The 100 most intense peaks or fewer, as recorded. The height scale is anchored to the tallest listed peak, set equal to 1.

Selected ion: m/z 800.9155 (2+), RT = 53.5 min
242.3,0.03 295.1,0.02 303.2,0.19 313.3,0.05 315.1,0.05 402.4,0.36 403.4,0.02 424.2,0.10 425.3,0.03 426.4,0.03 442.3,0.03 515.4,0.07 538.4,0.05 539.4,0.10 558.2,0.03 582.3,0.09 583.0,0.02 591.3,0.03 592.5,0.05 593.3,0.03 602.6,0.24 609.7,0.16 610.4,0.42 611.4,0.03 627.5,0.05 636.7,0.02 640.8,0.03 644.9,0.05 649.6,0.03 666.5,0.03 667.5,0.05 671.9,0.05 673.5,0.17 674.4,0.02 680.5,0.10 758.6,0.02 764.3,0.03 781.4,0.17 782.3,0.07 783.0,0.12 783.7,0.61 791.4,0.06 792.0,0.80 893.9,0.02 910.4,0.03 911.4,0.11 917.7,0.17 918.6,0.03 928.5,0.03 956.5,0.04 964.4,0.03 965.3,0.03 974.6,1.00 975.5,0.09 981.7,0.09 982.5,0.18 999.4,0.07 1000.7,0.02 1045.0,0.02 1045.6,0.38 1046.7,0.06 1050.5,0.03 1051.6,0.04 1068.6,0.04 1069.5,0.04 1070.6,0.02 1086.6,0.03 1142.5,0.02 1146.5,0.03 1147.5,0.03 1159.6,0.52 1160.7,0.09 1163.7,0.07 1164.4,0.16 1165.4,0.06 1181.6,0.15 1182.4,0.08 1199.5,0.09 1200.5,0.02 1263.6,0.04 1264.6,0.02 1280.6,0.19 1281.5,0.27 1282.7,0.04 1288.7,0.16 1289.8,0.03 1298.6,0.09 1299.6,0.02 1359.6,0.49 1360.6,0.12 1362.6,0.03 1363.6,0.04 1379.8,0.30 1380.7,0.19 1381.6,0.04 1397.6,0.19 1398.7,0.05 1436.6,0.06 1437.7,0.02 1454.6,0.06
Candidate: QIAENAGDEASIVVGK
Chance of being right: 0.99
Close rivals: n/a
Chemical formula: C67H113N19O26
Monoisotopic mass: 1599.8104 Da
Precursor mass error: +3.8 ppm
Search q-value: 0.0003
Neutral mass: 1599.816 Da
Interpreted peaks:
- b2, 242.3
- b3-H2O, 295.1
- y3, 303.2
- b3, 313.3
- y4, 402.4
- y4 13C, 403.4
- b4-H2O, 424.2
- b4, 442.3
- y5, 515.4
- b5-H2O, 538.4
- b5-NH3, 539.4
- y6, 602.6
- b6-NH3, 610.4
- b6-NH3 13C, 611.4
- b6, 627.5
- y13++, 644.9
- b7-H2O, 666.5
- b7-NH3, 667.5
- y7, 673.5
- y7 13C, 674.4
- y14++, 680.5
- b8-H2O, 781.4
- p-H2O++, 792.0
- b9-H2O, 910.4
- b9-NH3, 911.4
- y9, 917.7
- y9 13C, 918.6
- b9, 928.5
- y10-H2O, 956.5
- y10, 974.6
- y10 13C, 975.5
- b10-NH3, 982.5
- b10, 999.4
- y11, 1045.6
- y11 13C, 1046.7
- b11-H2O, 1068.6
- b11-NH3, 1069.5
- b11-NH3 13C, 1070.6
- b11, 1086.6
- y12-NH3, 1142.5
- y12, 1159.6
- y12 13C, 1160.7
- b12-H2O, 1181.6
- b12-H2O 13C, 1182.4
- b12, 1199.5
- b12 13C, 1200.5
- b13-H2O, 1280.6
- y13, 1288.7
- y13 13C, 1289.8
- b13, 1298.6
- b13 13C, 1299.6
- y14, 1359.6
- y14 13C, 1360.6
- b14-H2O, 1379.8
- b14, 1397.6
- b14 13C, 1398.7

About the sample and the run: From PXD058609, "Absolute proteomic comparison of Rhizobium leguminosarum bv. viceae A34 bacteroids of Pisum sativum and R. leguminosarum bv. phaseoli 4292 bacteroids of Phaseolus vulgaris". Protease for the digest: trypsin. Which instrument and fragmentation? LTQ Orbitrap and CID. Fragments were measured at unit resolution, so match them within 0.5 m/z.